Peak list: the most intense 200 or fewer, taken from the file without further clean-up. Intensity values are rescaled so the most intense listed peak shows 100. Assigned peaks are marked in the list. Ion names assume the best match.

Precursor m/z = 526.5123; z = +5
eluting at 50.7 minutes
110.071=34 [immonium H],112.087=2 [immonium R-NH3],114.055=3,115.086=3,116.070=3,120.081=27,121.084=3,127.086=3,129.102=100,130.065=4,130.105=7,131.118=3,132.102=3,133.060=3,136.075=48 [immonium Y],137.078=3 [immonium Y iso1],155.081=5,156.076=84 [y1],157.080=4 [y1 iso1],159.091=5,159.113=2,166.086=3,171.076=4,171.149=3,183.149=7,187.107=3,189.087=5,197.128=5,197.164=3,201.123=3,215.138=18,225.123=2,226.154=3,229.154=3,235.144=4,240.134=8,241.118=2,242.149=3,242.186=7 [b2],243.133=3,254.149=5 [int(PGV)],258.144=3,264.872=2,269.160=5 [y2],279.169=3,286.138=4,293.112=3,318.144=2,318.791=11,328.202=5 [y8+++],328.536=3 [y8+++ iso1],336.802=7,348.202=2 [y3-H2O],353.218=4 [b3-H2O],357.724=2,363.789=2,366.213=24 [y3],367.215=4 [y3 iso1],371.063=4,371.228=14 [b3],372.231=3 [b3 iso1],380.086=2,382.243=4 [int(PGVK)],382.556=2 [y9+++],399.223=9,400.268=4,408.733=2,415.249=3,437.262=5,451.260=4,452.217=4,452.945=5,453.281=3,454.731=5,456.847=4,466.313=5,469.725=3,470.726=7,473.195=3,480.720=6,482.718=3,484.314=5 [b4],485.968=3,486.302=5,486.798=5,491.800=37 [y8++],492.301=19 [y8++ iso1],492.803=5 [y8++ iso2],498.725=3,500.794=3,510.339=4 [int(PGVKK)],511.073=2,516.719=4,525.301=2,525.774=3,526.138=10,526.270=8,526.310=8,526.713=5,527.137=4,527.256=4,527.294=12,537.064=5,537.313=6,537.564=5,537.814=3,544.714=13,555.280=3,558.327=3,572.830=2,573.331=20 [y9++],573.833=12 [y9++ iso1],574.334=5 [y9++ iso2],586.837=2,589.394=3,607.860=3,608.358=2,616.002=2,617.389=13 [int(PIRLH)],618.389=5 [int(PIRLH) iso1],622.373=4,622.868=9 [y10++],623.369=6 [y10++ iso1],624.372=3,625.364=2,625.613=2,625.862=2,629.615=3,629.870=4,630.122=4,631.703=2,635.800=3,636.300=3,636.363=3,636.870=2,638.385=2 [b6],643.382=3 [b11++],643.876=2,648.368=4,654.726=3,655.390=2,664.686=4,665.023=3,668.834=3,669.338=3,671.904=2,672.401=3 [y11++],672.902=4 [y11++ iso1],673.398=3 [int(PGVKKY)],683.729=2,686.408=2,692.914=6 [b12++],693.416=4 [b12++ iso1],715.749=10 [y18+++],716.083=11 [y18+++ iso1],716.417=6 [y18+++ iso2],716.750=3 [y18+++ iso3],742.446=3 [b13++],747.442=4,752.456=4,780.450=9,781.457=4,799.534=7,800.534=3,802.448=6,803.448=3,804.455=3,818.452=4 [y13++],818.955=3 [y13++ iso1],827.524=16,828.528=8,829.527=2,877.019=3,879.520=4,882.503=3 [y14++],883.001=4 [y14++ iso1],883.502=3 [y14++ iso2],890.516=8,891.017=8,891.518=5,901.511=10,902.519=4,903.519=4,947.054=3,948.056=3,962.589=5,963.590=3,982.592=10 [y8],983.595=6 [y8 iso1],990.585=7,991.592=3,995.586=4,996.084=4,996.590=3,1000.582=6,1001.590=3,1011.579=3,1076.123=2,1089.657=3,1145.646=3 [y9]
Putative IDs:
* IKELPGVKKYEVVYPIRLHPLH, almost certain, 99%
Mods: none
Elemental formula: C126H202N32O29
Theoretical neutral mass: 2627.5315 Da
Share of listed intensity explained: 40%
Residues whose order the peaks leave open: I1-K2, P5-G6, V7-K8, Y10-E11, P15-H19

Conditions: Taxon: Homo sapiens. Conditions of this sample: material: tumor tissue; clinical group: clear cell renal cell carcinoma; extract: HLA class II peptides (Tü39 and L243 immunoprecipitation). Undigested sample; no protease applied. MS2 spectra: HCD, acquired on LTQ Orbitrap.